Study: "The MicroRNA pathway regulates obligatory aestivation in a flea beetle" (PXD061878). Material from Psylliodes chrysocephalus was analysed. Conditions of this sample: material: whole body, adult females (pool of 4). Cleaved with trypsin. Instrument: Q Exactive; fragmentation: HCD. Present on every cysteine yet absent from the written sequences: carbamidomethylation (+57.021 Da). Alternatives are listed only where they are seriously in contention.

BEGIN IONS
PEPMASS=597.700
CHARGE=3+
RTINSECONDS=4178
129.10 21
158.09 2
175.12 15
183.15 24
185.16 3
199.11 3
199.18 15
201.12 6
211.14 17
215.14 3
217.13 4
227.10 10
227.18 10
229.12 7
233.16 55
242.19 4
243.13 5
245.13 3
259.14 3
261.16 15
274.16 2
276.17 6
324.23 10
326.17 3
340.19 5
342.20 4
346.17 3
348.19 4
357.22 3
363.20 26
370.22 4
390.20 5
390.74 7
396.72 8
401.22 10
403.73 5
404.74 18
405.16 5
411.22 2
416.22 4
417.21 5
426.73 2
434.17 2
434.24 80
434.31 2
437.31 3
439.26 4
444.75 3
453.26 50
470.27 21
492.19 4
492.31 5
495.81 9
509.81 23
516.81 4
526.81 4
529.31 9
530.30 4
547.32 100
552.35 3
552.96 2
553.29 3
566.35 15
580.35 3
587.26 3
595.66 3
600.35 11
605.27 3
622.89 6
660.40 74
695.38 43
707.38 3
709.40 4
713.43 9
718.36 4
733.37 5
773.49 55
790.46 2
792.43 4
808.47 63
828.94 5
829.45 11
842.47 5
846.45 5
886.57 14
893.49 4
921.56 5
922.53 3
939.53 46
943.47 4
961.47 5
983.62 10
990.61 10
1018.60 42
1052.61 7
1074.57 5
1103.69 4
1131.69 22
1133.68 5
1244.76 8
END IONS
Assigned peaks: y1 +R (175.12) | y2 +T (276.17) | y3 +S (363.20) | y4 +A (434.24) | y5 +I (547.32) | y5 2+ (274.16) | y6 +L (660.40) | y7 +L (773.49) | y8 +I (886.57) | y9 +P (983.62) | y9 2+ (492.31) | b3 +VNR (370.22) | b5 +PI (580.35) | b6 +D (695.38) | b6 2+ (348.19) | b7 +L (808.47) | b7 2+ (404.74) | b8 2+ +P (453.26) | b9 +I (1018.60) | b9 2+ (509.81) | b10 +L (1131.69) | b10 2+ (566.35) | b11 2+ +L (622.89) | y1-NH3 (158.09) | y2-NH3 (259.14) | y3-NH3 (346.17) | y4-H2O (416.22) | y4-NH3 (417.21) | y5-H2O (529.31) | y5-NH3 (530.30) | b7-H2O (790.46) | b8-NH3 2+ (444.75) | a9 (990.61) | a10 (1103.69) | internal PI-CO (183.15) | internal IL-CO (199.18) | internal ID-CO (201.12) | internal PI (211.14) | internal IL (227.18) | internal ID (229.12) | internal LPI (324.23) | internal PID (326.17) | internal IDL (342.20) | internal LPIL (437.31)
Proposed sequence: VNRPIDLPILLIASTR [confident, 99%]
Molecular formula: C81H143N23O22
Share of listed intensity explained: 67%
Backbone bonds with an ion: 12 of 15
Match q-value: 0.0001
Protein match: Uncharacterized protein (PSYICH_LOCUS14928, A0A9P0GMS7)
Protein's organism: Psylliodes chrysocephalus
Observed mass: 1790.078 Da